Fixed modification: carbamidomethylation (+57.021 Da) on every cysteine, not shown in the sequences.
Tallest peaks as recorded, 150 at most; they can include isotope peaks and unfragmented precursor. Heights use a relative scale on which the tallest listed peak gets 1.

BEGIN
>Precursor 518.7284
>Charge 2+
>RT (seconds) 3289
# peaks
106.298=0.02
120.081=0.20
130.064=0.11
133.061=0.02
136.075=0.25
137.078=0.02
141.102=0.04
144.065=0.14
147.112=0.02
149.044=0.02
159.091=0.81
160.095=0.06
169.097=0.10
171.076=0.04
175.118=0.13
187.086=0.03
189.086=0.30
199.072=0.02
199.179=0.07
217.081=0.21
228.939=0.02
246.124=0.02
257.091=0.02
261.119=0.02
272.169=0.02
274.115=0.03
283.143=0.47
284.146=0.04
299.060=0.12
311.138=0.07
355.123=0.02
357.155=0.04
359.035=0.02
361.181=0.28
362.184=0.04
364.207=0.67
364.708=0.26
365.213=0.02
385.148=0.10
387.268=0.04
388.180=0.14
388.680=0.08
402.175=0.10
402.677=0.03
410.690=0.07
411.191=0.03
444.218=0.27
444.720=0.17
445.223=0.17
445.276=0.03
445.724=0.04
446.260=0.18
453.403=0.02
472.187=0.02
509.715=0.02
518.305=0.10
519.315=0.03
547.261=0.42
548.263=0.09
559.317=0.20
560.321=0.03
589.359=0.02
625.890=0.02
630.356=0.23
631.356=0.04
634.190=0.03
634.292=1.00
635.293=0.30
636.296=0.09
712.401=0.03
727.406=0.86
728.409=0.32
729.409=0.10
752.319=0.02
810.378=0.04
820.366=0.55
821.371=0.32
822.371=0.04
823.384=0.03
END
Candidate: DTWSWGER, secure
Mass error: +1.2 ppm; Cleavages seen: 5 of 7; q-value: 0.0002; Protein's organism: Homo sapiens; Termini: one end was not made by the enzyme; Stretches of unproven order: D1-T2, G6-E7
Peaks accounted for:
| m/z | ion |
|---|---|
| 634.292 | y5 |
| 159.091 | W immonium |
| 820.366 | y6 |
| 547.261 | y4 |
| 821.371 | y6 13C |
| 635.293 | y5 13C |
| 189.086 | a2 |
| 361.181 | y3 |
| 217.081 | b2 |
| 175.118 | y1 |
| 385.148 | b3-H2O |
| 402.175 | y6-NH3^2+ |
| 636.296 | y5 13C2 |
| 548.263 | y4 13C |
| 410.690 | y6^2+ |
| 160.095 | W immonium 13C |
| 822.371 | y6 13C2 |
| 362.184 | y3 13C |
| 402.677 | y6-NH3^2+ 13C |
| 411.191 | y6^2+ 13C |
| 274.115 | internal WS |
| 246.124 | internal WS-CO |
| 199.072 | b2-H2O |

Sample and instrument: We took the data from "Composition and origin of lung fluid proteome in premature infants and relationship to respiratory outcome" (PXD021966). Organism of origin: Homo sapiens. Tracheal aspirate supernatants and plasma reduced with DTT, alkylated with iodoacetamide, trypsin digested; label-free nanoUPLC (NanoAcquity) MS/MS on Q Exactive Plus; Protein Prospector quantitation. Sample conditions: material: tracheal aspirate; clinical group: intubated premature infant with lung injury. The proteins were cleaved with trypsin. Which fragmentation method? HCD.